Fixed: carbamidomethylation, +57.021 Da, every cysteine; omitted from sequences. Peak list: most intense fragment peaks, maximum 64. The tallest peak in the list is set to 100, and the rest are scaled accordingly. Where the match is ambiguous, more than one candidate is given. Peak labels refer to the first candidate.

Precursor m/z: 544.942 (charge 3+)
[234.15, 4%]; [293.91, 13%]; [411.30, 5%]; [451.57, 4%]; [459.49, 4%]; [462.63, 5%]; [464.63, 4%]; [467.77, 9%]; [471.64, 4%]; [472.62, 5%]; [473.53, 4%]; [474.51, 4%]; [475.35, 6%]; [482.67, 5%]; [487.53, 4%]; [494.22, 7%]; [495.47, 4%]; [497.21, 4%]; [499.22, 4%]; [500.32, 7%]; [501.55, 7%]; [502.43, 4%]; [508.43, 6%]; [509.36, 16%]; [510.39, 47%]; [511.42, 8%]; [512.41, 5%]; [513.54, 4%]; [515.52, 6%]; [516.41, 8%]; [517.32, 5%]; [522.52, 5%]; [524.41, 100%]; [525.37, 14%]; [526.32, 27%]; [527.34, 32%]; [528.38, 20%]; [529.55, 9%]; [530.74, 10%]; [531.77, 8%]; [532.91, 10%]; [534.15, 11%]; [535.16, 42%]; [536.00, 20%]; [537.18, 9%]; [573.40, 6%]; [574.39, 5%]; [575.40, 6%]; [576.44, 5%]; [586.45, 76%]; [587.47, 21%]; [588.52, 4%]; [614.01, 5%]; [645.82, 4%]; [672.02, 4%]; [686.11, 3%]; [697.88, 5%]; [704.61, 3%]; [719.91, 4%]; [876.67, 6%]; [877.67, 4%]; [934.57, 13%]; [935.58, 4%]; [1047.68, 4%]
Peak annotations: nothing assigned
Candidates, best first: no reliable match
Neutral mass: 1631.804 Da

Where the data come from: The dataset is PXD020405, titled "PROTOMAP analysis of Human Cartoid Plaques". The sample under study is from Homo sapiens. Recorded for this sample: material: carotid atherosclerotic plaque tissue; clinical group: carotid atherosclerosis; method: SDS-PAGE in-gel tryptic digest, label-free LC-MS/MS; fraction: gel band 10. Protease for the digest: trypsin. Ions fragmented via CID. Expect fragment mass errors of up to 0.5 m/z.